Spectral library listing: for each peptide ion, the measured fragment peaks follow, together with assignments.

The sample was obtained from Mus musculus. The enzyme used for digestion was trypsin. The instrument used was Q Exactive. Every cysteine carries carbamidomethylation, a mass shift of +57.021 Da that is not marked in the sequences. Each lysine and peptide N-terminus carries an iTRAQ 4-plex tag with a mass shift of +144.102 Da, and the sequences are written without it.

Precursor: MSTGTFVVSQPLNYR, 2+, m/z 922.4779
120.08 19 Imm-F
136.07 18 Imm-Y
145.11 97 tag ion
145.11 11
158.09 14 y1-NH3
175.12 100 y1
178.21 16
183.15 25 PL-CO internal
211.14 20 PL internal
216.10 18 SQ internal
246.16 14
248.15 41 a1
250.12 19 NY-CO internal
276.15 62 b1
278.11 10 NY internal
288.13 11
291.21 19
321.15 21 y2-NH3
325.19 52 PLN internal
338.18 25 y2
363.18 27 b2
389.18 9
428.21 9
435.20 26 y3-NH3
436.23 12 a3
446.22 30 b3-H2O
449.27 9
452.23 18 y3
460.26 12
464.23 19 b3
476.21 18
488.25 15 PLNY internal
503.24 15 b4-H2O
521.25 34 b4
565.30 10 y4
575.28 13
578.27 21
594.30 15 a5
602.33 10
604.29 67 b5-H2O
622.30 38 b5
628.31 17
635.33 12
645.34 48 y5-NH3
662.36 66 y5
725.34 12
741.37 21 a6
751.36 36 b6-H2O
769.37 40 b6
773.40 10 y6-NH3
790.42 11 y6
840.44 11 a7
868.44 27 b7
877.45 59 y7
914.48 9
976.52 61 y8
1075.59 35 y9
1222.65 33 y10
1323.70 13 y11
1380.72 28 y12
1481.77 12 y13
1482.79 9
1568.81 31 y14
1699.85 28
Confidence: 0.99

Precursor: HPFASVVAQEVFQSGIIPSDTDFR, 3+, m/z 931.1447
101.07 10 Imm-Q
110.07 15 Imm-H
120.08 51 Imm-F
136.08 23
145.11 23 tag ion
158.09 7 y1-NH3
159.09 11
175.12 31 y1
179.06 8
183.15 8
200.10 13 AQ internal
201.12 10
217.13 8 PF-CO internal
226.12 9
241.08 8
245.13 7 PF internal
258.11 13 QE internal
258.14 8 ASV internal
258.19 15
276.13 14 FQ internal
282.17 26 b1
291.21 27
305.16 10 y2-NH3
316.17 7 PFA internal
322.19 100 y2
329.15 9 AQE internal
345.19 22
371.28 31
383.21 12 b6-H2O^2
388.27 12
392.22 12 b6^2
403.20 8 PFAS internal
441.75 19 b7^2
444.26 22
477.27 12 b8^2
484.36 20
485.36 23
516.19 12 PSDTD internal
526.29 10 b3
538.26 25 y4
541.30 11 b9^2
557.34 8
597.33 16 b4
601.33 7 PFASVV internal
605.82 17 b10^2
666.35 30 b5-H2O
684.36 11 b5
719.35 7
765.42 32 b6-H2O
783.43 29 b6
820.34 9 y7-NH3
837.37 66 y7
882.49 37 b7
933.45 8
948.50 8
950.46 22 y8
953.53 21 b8
1063.54 7 y9
1081.60 9 b9
1120.56 17 y10
1207.60 15 y11
1210.63 11 b10
1305.67 12
1418.75 9
Confidence: 0.99

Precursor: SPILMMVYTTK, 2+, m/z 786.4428
104.05 10 Imm-M
110.07 56
120.08 67
130.07 12
136.08 33 Imm-Y
143.12 8
145.11 67 tag ion
159.09 16
163.12 11
175.12 33
183.15 28 PI-CO internal
185.09 11
187.11 8
204.15 21 a1
211.14 25 PI internal
212.10 8
228.18 15
230.20 9
232.14 35 b1
240.13 8
241.12 10
245.13 14 LM internal
258.19 10
288.20 9
291.21 100 y1
298.10 9
303.14 8
324.23 24 PIL internal
325.19 9
348.23 21
350.13 11
360.19 10
369.18 41
388.19 11
392.26 40 y2
397.17 46
400.27 13
404.30 10
411.26 10
414.28 14 a3
427.27 8
442.28 50 b3
449.28 16
455.27 10 PILM internal
474.27 12
493.31 46 y3
506.31 8
528.21 14
555.36 32 b4
586.31 14 PILMM internal
614.36 15
638.36 9 y4-H2O
656.38 55 y4
660.38 14
686.40 22 b5
721.38 15
747.41 13
755.44 30 y5
817.45 8 b6
886.48 21 y6
1017.53 24 y7
1130.61 22 y8
1340.75 14 y10
1427.77 8
Confidence: 0.99

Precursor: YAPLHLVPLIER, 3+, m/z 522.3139
110.07 78 Imm-H
120.08 28
127.09 11
130.07 34
136.08 29 Imm-Y
145.11 23 tag ion
155.08 8
159.09 19
163.12 7
167.08 23
169.13 17
171.08 14
175.12 29 y1
183.15 9
197.13 10
211.14 11
224.10 28
228.18 7
246.16 10
268.13 13
274.15 42
291.21 100
307.14 7
308.17 8 b1
349.71 8
359.24 13
362.25 17
363.71 62 b5^2
379.21 12 b2
387.24 51
391.18 9
404.30 19
415.28 8
420.25 9 b6^2
439.24 8
443.27 15
454.28 7
491.33 28
504.26 11
505.26 17
506.31 30
520.33 8
530.33 6 y4
532.30 7
534.30 81
556.36 16
561.35 13 a4
588.35 6
589.35 83 b4
590.40 6
591.32 7
610.35 7 y5-NH3
617.30 7
627.38 81 y5
635.32 7
648.35 24
676.39 14
687.45 12
692.39 14
720.39 8
726.46 19
776.45 12
777.40 71
839.54 18 y7
Confidence: 0.99